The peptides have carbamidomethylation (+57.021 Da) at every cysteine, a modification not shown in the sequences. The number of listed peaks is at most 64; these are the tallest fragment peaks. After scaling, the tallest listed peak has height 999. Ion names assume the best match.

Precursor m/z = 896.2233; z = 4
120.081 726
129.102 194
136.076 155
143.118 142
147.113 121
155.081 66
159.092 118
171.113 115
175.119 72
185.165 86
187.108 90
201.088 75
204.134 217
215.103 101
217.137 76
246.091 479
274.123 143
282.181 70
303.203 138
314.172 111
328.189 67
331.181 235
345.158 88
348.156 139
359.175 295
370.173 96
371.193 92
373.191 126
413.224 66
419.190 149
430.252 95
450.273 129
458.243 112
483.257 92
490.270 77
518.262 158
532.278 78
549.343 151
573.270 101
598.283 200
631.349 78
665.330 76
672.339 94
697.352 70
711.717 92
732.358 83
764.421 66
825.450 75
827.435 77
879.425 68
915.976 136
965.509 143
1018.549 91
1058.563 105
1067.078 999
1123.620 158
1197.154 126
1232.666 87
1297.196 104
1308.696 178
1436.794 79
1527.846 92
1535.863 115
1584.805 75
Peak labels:
147.113	y1
204.134	y2
303.203	y3
450.273	y4
549.343	y5
827.435	y7
1308.696	y11
1436.794	y12
1535.863	y13
631.349	y16+++
1018.549	y18++
1067.078	y19++
711.717	y19+++
1123.620	y20++
1197.154	y21++
1232.666	y22++
1297.196	y23++
246.091	b3
359.175	b4
458.243	b5
573.270	b6
672.339	b7
129.102	y1-H2O
187.108	y2-NH3
1058.563	y19-NH3++
331.181	a4
430.252	a5
143.118	int. GI-CO
155.081	int. PG
171.113	int. GI
201.088	int. EA
215.103	int. VD
314.172	int. VDV
328.189	int. IVD
348.156	int. EAF
370.173	int. PGSQ
371.193	int. GIEA
419.190	int. DVFG
483.257	int. PGSQI
598.283	int. PGSQID
120.081	imm. F
136.076	imm. Y
Best candidate: GGMIVDVFGIEAFLPGSQIDVKPIRDYDVFVGK
Probability: 99%
Competing matches: nothing close
Chemical formula: C166H257N39O47S | Error: +0.0 ppm | Matched intensity: 78% | Backbone bonds with an ion: 21 of 32 | Order taken from the database: G1-M3, F8-I10, G16-S17, Q18-D20, P23-D26, Y27-D28

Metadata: Protein cleavage by trypsin. Run on Q Exactive HF, fragmented with HCD.